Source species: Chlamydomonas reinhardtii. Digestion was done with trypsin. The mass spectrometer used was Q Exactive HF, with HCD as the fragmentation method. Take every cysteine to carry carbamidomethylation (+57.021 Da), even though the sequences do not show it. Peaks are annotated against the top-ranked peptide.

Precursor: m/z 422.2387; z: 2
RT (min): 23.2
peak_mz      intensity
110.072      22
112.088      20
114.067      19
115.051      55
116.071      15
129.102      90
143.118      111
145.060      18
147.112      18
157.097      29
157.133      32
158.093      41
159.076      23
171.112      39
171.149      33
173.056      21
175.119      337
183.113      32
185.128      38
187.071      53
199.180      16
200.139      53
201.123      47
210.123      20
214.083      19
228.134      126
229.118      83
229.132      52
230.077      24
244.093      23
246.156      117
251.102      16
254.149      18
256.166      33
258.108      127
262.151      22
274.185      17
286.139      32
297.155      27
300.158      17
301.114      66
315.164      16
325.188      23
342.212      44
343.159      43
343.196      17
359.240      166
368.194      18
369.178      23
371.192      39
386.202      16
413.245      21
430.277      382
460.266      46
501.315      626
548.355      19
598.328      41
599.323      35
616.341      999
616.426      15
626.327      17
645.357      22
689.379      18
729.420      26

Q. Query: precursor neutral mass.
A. 842.463 Da. Working: subtract the proton mass 1.00728 from the m/z, then multiply by 2.

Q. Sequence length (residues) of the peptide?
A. 9 residues in total.

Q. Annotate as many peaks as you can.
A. Imm-R-NH3 112.09, b2 115.05, int(GI-CO) 143.12, int(AI-CO) 157.13, y1-NH3 158.09, int(DA-CO) 159.08, int(GI) 171.11, y1 175.12, int(AI) 185.13, int(DA) 187.07, a3 200.14, int(ID-CO) 201.12, b3-H2O 210.12, b3 228.13, int(ID) 229.12, y2-NH3 229.13, y2 246.16, int(AAI) 256.17, int(DAA) 258.11, int(GID) 286.14, y6-NH3(2+) 300.16, a4 315.16, y3-NH3 342.21, b4 343.16, y3 359.24, int(IDAA) 371.19, y4 430.28, y5 501.32, y6 616.34, y7 729.42

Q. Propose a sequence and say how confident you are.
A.
* GGIDAAIAR (0.99)

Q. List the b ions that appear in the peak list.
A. b2, b3 and b4.